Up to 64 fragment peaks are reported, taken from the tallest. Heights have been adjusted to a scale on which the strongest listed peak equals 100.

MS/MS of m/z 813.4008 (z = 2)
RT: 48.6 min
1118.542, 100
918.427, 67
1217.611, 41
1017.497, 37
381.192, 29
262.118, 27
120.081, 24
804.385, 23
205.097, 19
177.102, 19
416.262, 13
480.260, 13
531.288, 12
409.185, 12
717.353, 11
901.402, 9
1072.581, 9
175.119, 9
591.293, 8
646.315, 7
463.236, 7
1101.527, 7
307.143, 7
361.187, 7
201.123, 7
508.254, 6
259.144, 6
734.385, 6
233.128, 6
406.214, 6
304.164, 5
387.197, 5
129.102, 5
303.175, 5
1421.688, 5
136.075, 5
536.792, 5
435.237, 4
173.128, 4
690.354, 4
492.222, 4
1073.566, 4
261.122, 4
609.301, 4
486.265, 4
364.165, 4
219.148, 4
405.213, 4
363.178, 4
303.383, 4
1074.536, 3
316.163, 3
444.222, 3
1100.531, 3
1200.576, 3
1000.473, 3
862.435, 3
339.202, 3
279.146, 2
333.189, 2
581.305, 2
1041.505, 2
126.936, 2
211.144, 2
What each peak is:
ion	m/z
Imm-F	120.08
int VT-CO	173.13
y(1)+	175.12
a(2)+	177.10
int VT	201.12
b(2)+	205.10
b(3)+	262.12
y(2)+	303.18
int GFV	304.16
a(4)+	381.19
int GFVT	405.21
b(4)+	409.19
y(3)+	416.26
a(5)+	480.26
b(5)+	508.25
y(4)+	531.29
a(6)+	581.31
b(6)-H2O+	591.29
b(6)+	609.30
y(5)+	646.32
b(7)-H2O+	690.35
y(6)+	717.35
y(7)+	804.39
y(8)-NH3+	901.40
y(8)+	918.43
y(9)-NH3+	1000.47
y(9)+	1017.50
y(10)-H2O+	1100.53
y(10)+	1118.54
y(11)-NH3+	1200.58
y(11)+	1217.61
y(13)+	1421.69
Rank 1: GFGFVTVNSADDIQR
Assignment confidence: confident, 99%
Chemical formula: C71H108N20O24
Calculated monoisotopic mass: 1624.7845 Da
Error: +1.5 ppm
Matched intensity: 79%
Order not shown by the fragments: G1-F2

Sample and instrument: Peptides were produced with trypsin as the protease. MS2 fragmentation method: HCD.